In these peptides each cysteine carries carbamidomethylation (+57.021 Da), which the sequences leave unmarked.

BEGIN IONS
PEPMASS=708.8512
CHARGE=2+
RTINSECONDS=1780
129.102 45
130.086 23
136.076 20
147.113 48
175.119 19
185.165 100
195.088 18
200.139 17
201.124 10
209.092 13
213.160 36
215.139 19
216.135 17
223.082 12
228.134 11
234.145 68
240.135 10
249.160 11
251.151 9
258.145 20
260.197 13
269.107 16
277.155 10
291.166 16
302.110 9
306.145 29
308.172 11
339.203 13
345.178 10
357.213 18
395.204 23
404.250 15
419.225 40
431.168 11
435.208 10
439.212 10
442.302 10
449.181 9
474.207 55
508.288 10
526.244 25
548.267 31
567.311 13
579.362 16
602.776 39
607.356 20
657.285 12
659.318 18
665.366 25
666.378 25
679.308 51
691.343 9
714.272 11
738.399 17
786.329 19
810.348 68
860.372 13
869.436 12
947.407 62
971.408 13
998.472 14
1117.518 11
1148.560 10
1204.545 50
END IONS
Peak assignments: 185.165 [a2]; 234.145 [y2]; 810.348 [y7]; 947.407 [y8]; 474.207 [y8++]; 679.308 [y6]; 1204.545 [y11]; 147.113 [y1]; 129.102 [y1-H2O]; 419.225 [y4]; 602.776 [y11++]; 213.160 [b2]; 548.267 [y5]; 395.204 [int(SGLH)]; 130.086 [y1-NH3]; 607.356 [b6]; 258.145 [int(LSG)]; 659.318 [y12++]; 357.213 [b4]; 216.135 [y2-H2O]; 738.399 [b7]; 579.362 [a6]; 269.107 [int(HM)]; 998.472 [b9]; 339.203 [b4-H2O]; 869.436 [b8]; 1117.518 [y10]; 308.172 [int(GLH)]; 240.135 [int(LSG-H2O)]; 345.178 [y3-NH3]; 201.124 [int(LS)]; 439.212 [int(GLHM)]; 251.151 [int(LH)]
ID: VLSGLHMMEGQSK (confidence 99%)
PTMs: none
Backbone bonds with an ion: 11 of 12
Protein's organism: Homo sapiens
Residues whose order the peaks leave open: G10-Q11

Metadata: The sample under study is from Homo sapiens. Note that fragmentation was by HCD.